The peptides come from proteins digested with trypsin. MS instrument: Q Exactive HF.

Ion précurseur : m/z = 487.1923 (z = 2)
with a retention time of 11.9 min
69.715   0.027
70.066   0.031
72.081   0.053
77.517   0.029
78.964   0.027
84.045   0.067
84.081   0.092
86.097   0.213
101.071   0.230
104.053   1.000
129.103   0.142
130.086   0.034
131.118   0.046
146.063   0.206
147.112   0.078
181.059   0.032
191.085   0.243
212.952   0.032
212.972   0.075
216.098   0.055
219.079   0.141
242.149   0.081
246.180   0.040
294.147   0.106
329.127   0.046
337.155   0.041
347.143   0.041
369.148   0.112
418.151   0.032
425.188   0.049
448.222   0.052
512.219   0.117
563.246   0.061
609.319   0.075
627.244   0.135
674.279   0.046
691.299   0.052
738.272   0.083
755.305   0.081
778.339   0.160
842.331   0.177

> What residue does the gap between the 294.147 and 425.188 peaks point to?
The distance between the peaks is 131.041, which fits the residue mass of methionine (M), 131.040.

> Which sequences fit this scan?
MSQDSMM[+15.9949]K
Confidence: 95%

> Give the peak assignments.
147.112 -> y(1), 294.147 -> y(2), 425.188 -> y(3), 512.219 -> y(4), 627.244 -> y(5), 755.305 -> y(6), 842.331 -> y(7), 219.079 -> b(2), 129.103 -> y(1)-18, 130.086 -> y(1)-17, 448.222 -> y(4)-64, 563.246 -> y(5)-64, 738.272 -> y(6)-17, 369.148 -> y(6)-18(2+), 778.339 -> y(7)-64, 329.127 -> b(3)-18, 191.085 -> a(2), 216.098 -> SQ internal, 84.045 -> imm Q-17, 84.081 -> imm K-17, 101.071 -> imm Q, 104.053 -> imm M

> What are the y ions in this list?
y1, y2, y3, y4, y5, y6 and y7.

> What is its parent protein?
DAB adaptor protein 2 (DAB2, F1N371), residues 68 to 75.

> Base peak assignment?
At m/z 104.053: imm M, corresponding to the immonium ion of methionine.

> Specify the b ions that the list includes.
b2.